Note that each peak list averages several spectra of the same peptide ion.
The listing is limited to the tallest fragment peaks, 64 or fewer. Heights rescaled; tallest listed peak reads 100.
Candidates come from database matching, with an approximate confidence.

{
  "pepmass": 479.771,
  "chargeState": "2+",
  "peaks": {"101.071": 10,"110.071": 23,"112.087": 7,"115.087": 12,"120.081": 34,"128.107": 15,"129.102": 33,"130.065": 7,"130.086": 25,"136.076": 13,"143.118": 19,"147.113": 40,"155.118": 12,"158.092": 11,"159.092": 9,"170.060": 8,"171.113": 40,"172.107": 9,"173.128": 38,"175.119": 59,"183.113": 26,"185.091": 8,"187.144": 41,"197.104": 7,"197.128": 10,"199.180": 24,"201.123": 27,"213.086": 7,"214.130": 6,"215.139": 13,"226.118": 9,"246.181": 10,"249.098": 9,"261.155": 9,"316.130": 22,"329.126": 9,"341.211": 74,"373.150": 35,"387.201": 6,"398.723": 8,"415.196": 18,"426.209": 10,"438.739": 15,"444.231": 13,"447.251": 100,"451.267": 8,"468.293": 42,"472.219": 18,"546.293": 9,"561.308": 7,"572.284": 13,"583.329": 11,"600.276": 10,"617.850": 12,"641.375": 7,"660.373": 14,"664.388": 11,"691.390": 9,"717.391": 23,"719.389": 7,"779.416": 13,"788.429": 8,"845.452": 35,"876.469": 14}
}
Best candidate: IGAGPWV(diox)VK, 99%
Formula: C45H71N11O12; Monoisotopic mass: 957.5284 Da; From protein: Succinate--CoA ligase [ADP-forming] subunit beta (sucC, P0A836); Residues: 38-46; Organism: Escherichia coli
Peak identities:
129.102	y(1)-H2O
130.086	y(1)-NH3
143.118	a(2)
147.113	y(1)
159.092	imm W
171.113	b(2)
246.181	y(2)
546.293	y(4)-NH3
660.373	y(5)
717.391	y(6)
788.429	y(7)
845.452	y(8)

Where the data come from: Sample: Escherichia coli. Fragmentation | HCD.